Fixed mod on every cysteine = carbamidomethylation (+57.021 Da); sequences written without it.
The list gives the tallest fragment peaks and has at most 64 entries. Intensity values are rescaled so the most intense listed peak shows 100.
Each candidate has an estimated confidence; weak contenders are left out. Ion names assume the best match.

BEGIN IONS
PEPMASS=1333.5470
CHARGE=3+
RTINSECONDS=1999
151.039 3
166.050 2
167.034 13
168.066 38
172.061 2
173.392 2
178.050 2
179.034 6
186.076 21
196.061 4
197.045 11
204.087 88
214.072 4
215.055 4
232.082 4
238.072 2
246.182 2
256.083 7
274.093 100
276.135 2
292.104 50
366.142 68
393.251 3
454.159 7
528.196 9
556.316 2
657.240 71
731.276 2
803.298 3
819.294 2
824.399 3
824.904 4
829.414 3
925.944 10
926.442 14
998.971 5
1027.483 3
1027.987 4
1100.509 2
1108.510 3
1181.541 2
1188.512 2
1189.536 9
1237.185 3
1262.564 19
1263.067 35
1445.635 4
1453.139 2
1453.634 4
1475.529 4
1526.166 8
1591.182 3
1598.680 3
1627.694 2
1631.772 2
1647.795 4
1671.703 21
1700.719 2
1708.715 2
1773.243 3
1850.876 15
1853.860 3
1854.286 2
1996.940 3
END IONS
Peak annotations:
- 246.182: y2 +VK
- 393.251: y3 +F
- 556.316: y4 +Y
- 829.414: y7 +GSE
- 168.066: ox HexNAc-2H2O
- 186.076: ox HexNAc-H2O
- 204.087: ox HexNAc
- 274.093: ox NeuAc-H2O
- 292.104: ox NeuAc
- 366.142: ox HexHexNAc
- 528.196: ox Hex2HexNAc
- 657.240: ox HexHexNAcNeuAc
- 824.399: Y0^2+
- 925.944: Y1^2+
- 998.971: Y1+Fuc^2+
- 1027.483: Y2^2+
- 1100.509: Y2+Fuc^2+
- 1108.510: Y3^2+
- 1189.536: Y4^2+
- 1647.795: Y0
- 1850.876: Y1
- 1996.940: Y1+Fuc
- 276.135: int. FQ
- 824.904: Y0^2+ M+1
- 926.442: Y1^2+ M+1
- 1027.987: Y2^2+ M+1
Likeliest peptide: LAFQNMN[+2350.8304]GSEYFVK
Confidence: 90%
Molecular formula: C165H256N24O87S
Theoretical neutral mass: 3997.6066 Da
Error: +3.1 ppm
Protein: Mesothelin (MSLN, Q13421)
Taxon: Homo sapiens
Order not shown by the fragments: L1-N7, G8-E10, V13-K14

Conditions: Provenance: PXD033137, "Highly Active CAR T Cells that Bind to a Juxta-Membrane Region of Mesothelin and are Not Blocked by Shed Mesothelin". Species of origin: Homo sapiens. Sample conditions: extract: anti-MSLN affinity-purified shed MSLN, trypsin digest; fraction: fraction 2. Digestion: trypsin. MS/MS acquired on Orbitrap Fusion.